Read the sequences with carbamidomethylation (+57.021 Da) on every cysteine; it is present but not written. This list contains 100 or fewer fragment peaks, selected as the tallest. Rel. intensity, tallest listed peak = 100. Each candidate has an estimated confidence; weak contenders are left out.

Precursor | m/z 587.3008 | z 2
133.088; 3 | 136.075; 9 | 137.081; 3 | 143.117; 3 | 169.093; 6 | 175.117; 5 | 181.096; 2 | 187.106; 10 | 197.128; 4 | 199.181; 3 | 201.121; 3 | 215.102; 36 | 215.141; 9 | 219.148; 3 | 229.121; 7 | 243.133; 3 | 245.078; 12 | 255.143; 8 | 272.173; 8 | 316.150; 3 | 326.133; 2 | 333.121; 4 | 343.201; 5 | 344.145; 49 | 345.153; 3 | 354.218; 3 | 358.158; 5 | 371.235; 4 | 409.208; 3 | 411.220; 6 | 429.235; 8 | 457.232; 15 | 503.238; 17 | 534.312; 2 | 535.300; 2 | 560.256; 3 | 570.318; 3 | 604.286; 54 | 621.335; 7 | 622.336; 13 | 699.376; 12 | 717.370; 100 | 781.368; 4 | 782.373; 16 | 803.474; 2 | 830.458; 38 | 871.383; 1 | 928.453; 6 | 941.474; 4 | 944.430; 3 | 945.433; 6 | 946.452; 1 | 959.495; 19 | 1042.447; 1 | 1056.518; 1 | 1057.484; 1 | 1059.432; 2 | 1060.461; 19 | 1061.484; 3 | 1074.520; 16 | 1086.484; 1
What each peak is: 175.117 = y1 | 272.173 = y2 | 503.238 = y4 | 604.286 = y5 | 717.370 = y6 | 830.458 = y7 | 959.495 = y8 | 1074.520 = y9 | 215.102 = b2 | 344.145 = b3 | 457.232 = b4 | 570.318 = b5 | 255.143 = y2-NH3 | 941.474 = y8-H2O | 1056.518 = y9-H2O | 1057.484 = y9-NH3 | 326.133 = b3-H2O | 187.106 = a2 | 316.150 = a3 | 429.235 = a4 | 197.128 = int(IT-H2O) | 215.141 = int(IT) | 243.133 = int(EI) | 245.078 = int(DE) | 333.121 = int(TCA) | 358.158 = int(DEI)
Proposed peptide: VDEIITCAPR
Estimated confidence: confident
Alternatives: none in contention
PTMs: only the fixed ones | Calculated monoisotopic mass: 1172.5860 Da | Mass error: +0.9 ppm | Explained intensity: 72% | Backbone bonds with an ion: 8 of 9 | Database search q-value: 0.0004 | Order taken from the database: C7-A8

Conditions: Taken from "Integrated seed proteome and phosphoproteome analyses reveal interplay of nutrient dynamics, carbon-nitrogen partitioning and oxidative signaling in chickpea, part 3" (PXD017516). Source species: Cicer arietinum. Phenol extraction with methanolic ammonium acetate precipitation, TFE-based in-solution trypsin digestion, TiO2 phosphopeptide enrichment; LC-MS/MS on TripleTOF 6600. Peptides were produced with trypsin as the protease. The instrument in this experiment was TripleTOF 6600.